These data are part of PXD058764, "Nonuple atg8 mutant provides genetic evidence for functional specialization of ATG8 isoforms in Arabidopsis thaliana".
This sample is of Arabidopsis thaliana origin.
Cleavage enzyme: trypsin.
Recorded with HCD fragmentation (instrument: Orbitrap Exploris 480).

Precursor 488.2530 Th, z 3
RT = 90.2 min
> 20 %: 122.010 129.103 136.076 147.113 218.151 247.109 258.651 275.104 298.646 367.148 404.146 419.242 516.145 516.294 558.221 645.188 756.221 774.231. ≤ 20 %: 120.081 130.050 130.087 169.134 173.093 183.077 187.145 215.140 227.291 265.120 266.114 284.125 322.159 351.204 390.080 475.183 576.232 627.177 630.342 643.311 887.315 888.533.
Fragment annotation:
419.242,y3 +PFR
516.294,y4 +P
258.651,y4 2+
630.342,y5 +N
169.134,a2
120.081,imm. F
136.076,imm. Y
Best candidate: VPSIWYSNPPFR, probability 90%
Theoretical neutral mass: 1461.7405 Da; Bonds covered: 3 of 11; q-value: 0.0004